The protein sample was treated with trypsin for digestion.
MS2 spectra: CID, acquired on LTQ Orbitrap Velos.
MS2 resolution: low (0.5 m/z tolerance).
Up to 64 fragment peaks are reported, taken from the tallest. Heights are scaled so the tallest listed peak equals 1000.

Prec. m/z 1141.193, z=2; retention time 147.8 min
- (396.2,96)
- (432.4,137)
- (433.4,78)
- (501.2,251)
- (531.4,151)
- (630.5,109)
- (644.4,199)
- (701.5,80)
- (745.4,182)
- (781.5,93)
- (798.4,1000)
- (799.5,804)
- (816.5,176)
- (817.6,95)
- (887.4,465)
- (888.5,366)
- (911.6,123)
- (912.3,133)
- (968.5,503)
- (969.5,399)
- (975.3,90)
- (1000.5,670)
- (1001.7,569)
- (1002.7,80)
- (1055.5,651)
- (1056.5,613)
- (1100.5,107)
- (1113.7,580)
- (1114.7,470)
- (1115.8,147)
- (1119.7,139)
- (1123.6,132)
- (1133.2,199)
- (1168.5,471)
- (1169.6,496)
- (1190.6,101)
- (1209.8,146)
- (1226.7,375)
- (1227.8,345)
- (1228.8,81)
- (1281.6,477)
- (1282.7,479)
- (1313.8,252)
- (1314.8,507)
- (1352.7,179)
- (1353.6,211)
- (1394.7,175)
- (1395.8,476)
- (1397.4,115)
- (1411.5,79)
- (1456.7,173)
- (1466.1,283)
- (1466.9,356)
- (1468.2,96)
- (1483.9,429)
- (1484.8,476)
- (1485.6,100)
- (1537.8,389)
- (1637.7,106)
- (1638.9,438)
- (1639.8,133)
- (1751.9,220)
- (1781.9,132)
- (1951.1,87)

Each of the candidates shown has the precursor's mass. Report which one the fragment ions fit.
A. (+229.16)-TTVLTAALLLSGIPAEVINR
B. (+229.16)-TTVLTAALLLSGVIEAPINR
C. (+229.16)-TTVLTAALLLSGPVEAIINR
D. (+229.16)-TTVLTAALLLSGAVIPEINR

(A)
Per candidate, the matched b and y ions number 24 for A, 19 for B, 20 for C and 19 for D.

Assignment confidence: high, 99%
What each peak is: 501.2 (y4), 531.4 (b3), 630.5 (y5), 644.4 (b4), 701.5 (y6), 745.4 (b5), 798.4 (y7 or b6-H2O), 816.5 (b6), 817.6 (b6 isotope), 887.4 (b7), 911.6 (y8), 968.5 (y9), 969.5 (y9 isotope), 1000.5 (b8), 1055.5 (y10), 1113.7 (b9), 1114.7 (b9 isotope), 1168.5 (y11), 1226.7 (b10), 1227.8 (b10 isotope), 1281.6 (y12), 1282.7 (y12 isotope), 1313.8 (b11), 1352.7 (b12-H2O), 1394.7 (y13), 1483.9 (b13), 1484.8 (b13 isotope), 1951.1 (y19)